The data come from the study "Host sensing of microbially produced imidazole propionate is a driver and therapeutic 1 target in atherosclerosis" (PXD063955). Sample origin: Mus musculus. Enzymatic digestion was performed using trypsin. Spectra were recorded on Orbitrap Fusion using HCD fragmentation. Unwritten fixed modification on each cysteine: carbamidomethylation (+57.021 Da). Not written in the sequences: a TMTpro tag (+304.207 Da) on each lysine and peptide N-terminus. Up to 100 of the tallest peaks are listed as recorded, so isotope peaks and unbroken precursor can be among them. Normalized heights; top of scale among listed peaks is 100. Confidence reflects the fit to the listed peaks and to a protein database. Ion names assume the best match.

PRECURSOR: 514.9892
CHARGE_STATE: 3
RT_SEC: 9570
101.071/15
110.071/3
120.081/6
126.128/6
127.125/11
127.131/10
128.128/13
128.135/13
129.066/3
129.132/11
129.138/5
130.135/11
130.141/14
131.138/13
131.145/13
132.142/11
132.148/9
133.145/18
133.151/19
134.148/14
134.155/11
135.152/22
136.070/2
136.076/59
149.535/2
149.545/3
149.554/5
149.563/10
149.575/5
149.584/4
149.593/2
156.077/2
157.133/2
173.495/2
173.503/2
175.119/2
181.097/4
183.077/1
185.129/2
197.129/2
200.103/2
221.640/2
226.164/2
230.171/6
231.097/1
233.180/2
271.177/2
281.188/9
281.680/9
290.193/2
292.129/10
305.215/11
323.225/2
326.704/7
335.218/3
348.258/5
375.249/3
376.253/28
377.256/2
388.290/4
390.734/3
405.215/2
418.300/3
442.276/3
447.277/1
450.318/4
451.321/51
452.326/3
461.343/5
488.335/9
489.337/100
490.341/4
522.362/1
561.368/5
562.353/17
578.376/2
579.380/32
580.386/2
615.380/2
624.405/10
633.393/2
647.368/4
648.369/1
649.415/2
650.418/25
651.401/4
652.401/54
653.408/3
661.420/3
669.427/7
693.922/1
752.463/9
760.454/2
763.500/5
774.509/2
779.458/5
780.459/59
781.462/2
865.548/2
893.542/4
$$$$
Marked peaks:
451.32: y1 +K
226.16: y1^2
579.38: y2 +Q
290.19: y2^2
650.42: y3 +A
763.50: y4 +L
376.25: b1 +A
489.34: b2 +L
652.40: b3 +Y
780.46: b4 +Q
893.54: b5 +L
561.37: y2-H2O
562.35: y2-NH3
281.68: y2-NH3^2
633.39: y3-NH3
348.26: a1
461.34: a2
624.41: a3
752.46: a4
865.55: a5
157.13: int(LA-CO)
185.13: int(LA)
200.10: int(AQ)
292.13: int(YQ)
405.22: int(LYQ)
101.07: imm. Q
136.08: imm. Y
305.22: intact tag
126.13: reporter ion
127.13: reporter ion
127.13: reporter ion
128.13: reporter ion
128.14: reporter ion
129.13: reporter ion
129.14: reporter ion
130.14: reporter ion
130.14: reporter ion
131.14: reporter ion
131.15: reporter ion
132.14: reporter ion
132.15: reporter ion
133.15: reporter ion
133.15: reporter ion
134.15: reporter ion
134.16: reporter ion
135.15: reporter ion
377.26: b1 M+1
452.33: y1 M+1
490.34: b2 M+1
580.39: y2 M+1
653.41: b3 M+1
781.46: b4 M+1
Candidates:
1. ALYQLAQK: almost certain
Calculated monoisotopic mass: 1541.9427 Da
Intensity explained: 83%
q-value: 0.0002
Protein: Phenylalanine--tRNA ligase alpha subunit (Farsa, Q8C0C7)
Residues: 335-342
Protein's organism: Mus musculus
Neutral mass: 1541.946 Da
Order not fixed by the main ion series: none